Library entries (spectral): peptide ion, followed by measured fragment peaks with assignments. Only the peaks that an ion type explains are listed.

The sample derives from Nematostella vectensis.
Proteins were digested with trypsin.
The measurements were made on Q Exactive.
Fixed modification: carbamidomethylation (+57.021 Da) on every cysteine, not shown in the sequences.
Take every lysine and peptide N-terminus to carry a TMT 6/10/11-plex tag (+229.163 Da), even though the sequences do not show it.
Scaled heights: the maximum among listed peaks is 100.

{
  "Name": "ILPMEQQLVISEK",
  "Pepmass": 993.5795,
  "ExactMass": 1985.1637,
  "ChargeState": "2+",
  "peak_list": [[101.0700,3,"imm(Q)"],[229.0981,3,"internal PM"],[230.1672,100,"cleaved tag"],[315.2552,31,"a1"],[343.2498,80,"b1"],[358.1382,6,"internal PME"],[376.2710,37,"y1"],[428.3380,9,"a2"],[456.3327,67,"b2"],[486.1957,7,"internal PMEQ"],[505.3114,12,"y2"],[553.3823,3,"b3"],[592.3429,31,"y3"],[614.2527,6,"internal PMEQQ"],[684.4224,10,"b4"],[705.4252,27,"y4"],[727.3345,10,"internal PMEQQL"],[785.4686,3,"a5"],[804.4921,19,"y5"],[813.4639,11,"b5"],[917.5756,13,"y6"],[941.5191,9,"b6"],[1041.5862,3,"a7"],[1045.6329,9,"y7"],[1069.5780,13,"b7"],[1173.6921,7,"y8"],[1182.6617,12,"b8"],[1281.7299,16,"b9"],[1302.7340,6,"y9"],[1394.8097,7,"b10"],[1433.7697,3,"y10"],[1530.8209,37,"y11"],[1610.8871,3,"b12"],[1643.9052,11,"y12"]]
}
Confidence: 0.99

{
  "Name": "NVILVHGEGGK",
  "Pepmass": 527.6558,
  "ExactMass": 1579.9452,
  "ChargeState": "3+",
  "peak_list": [[110.0711,100,"imm(H)"],[167.0921,2,"internal HG-CO"],[195.0868,11,"internal HG"],[209.1389,2,"internal VH-CO"],[230.1692,13,"cleaved tag"],[237.1336,3,"internal VH"],[294.1547,1,"internal VHG"],[306.1182,3,"internal HGE-H2O"],[324.1286,2,"internal HGE"],[344.2116,6,"b1"],[376.2743,4,"y1"],[415.2850,5,"a2"],[433.2955,4,"y2"],[443.2797,24,"b2"],[490.3166,23,"y3"],[556.3634,40,"b3"],[601.3477,2,"y4-H2O"],[619.3585,13,"y4"],[641.4520,2,"a4"],[658.3693,2,"y5-H2O"],[669.4470,54,"b4"],[740.5201,3,"a5"],[768.5145,26,"b5"],[795.4282,4,"y6-H2O"],[813.4382,29,"y6"],[905.5726,4,"b6"],[912.5057,3,"y7"],[962.5942,4,"b7"],[1063.6423,1,"a8"],[1091.6364,2,"b8"]]
}
Confidence: 0.99

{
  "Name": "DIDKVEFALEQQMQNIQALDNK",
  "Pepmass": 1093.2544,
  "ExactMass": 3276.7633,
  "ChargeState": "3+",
  "peak_list": [[101.0700,11,"imm(Q)"],[120.0795,13,"imm(F)"],[230.1673,100,"cleaved tag"],[243.1055,6,"internal QN"],[257.1214,7,"internal QQ"],[260.1030,7,"internal QM"],[345.1931,17,"b1"],[376.2710,43,"y1"],[490.3128,75,"y2"],[515.3149,7,"b5^2+"],[573.3013,32,"b3"],[605.3374,40,"y3"],[718.4202,34,"y4"],[789.4559,50,"y5"],[899.5008,9,"y6-H2O"],[917.5132,41,"y6"],[930.5520,13,"b4"],[1144.6396,21,"y8"],[1158.6659,48,"b6"],[1181.1102,6,"b16^2+"],[1181.6173,13,"b16^2+ 13C"],[1255.6747,9,"y9-NH3"],[1272.6930,13,"y9"],[1277.7345,11,"a7"],[1305.7291,34,"b7"],[1348.7690,11,"a8"],[1376.7651,81,"b8"],[1403.7356,11,"y10"],[1489.8458,45,"b9"],[1618.8859,73,"b10"],[1718.9443,9,"a11"],[1746.9442,49,"b11"],[1847.0007,8,"a12"],[1875.0022,56,"b12"],[2006.0366,18,"b13"],[2134.0994,21,"b14"],[2231.1013,6,"b15-NH3"],[2248.1313,19,"b15"]]
}
Confidence: 0.99

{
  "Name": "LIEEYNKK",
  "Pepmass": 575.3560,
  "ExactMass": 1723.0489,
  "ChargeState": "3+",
  "peak_list": [[136.0752,7,"imm(Y)"],[230.1693,100,"cleaved tag"],[315.2580,18,"a1"],[343.2526,34,"b1"],[376.2743,22,"y1"],[428.3417,2,"a2"],[456.3367,10,"b2"],[569.3512,2,"prec-H2O^3+"],[585.3774,11,"b3"],[714.4201,10,"b4"],[733.5295,4,"y2"],[830.5450,2,"y3-NH3"],[847.5720,7,"y3"],[877.4829,4,"b5"],[991.5207,3,"b6"],[1010.6351,15,"y4"],[1139.6803,13,"y5"],[1268.7214,17,"y6"],[1320.7916,3,"a7"],[1348.7821,4,"b7"],[1381.8026,22,"y7"]]
}
Confidence: 0.99

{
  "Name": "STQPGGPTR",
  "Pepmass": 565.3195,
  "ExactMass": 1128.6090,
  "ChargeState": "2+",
  "peak_list": [[112.0868,20,"imm(R-NH3)"],[155.0808,14,"internal PG"],[157.1079,4,"y1-H2O"],[158.0918,16,"y1-NH3"],[171.1121,10,"internal PT-CO"],[175.1183,81,"y1"],[199.1067,8,"internal PT"],[212.1021,13,"internal PGG"],[230.1692,76,"cleaved tag"],[256.1279,5,"internal GPT"],[289.2059,14,"a1"],[317.2007,30,"b1"],[356.1916,29,"y3-NH3"],[373.2180,6,"y3"],[390.2535,10,"a2"],[400.2377,6,"b2-H2O"],[410.2019,7,"internal PGGPT"],[413.2130,20,"y4-NH3"],[418.2481,30,"b2"],[430.2394,7,"y4"],[518.3117,21,"a3"],[528.2961,16,"b3-H2O"],[546.3063,100,"b3"],[567.2858,32,"y6-NH3"],[584.3126,63,"y6"],[672.3831,5,"a5"],[700.3799,34,"b5"],[712.3714,14,"y7"],[729.4057,8,"a6"],[740.3746,6,"b6-NH3"],[757.4006,65,"b6"],[813.4176,30,"y8"]]
}
Confidence: 0.90

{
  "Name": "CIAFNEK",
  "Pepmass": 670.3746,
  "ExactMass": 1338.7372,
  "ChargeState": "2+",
  "peak_list": [[120.0805,2,"imm(F)"],[230.1692,100,"cleaved tag"],[362.2041,24,"a1"],[376.2742,35,"y1"],[390.1990,65,"b1"],[475.2881,16,"a2"],[487.3060,3,"y2-H2O"],[503.2831,29,"b2"],[505.3160,15,"y2"],[546.3250,4,"a3"],[574.3194,38,"b3"],[602.3333,3,"y3-NH3"],[619.3581,23,"y3"],[661.3690,3,"prec-H2O^2+"],[661.8608,9,"prec-NH3^2+"],[693.3922,5,"a4"],[721.3868,20,"b4"],[766.4263,25,"y4"],[807.4335,2,"a5"],[835.4281,16,"b5"],[837.4627,34,"y5"],[936.4772,5,"a6"],[950.5461,20,"y6"],[964.4689,13,"b6"]]
}
Confidence: 0.99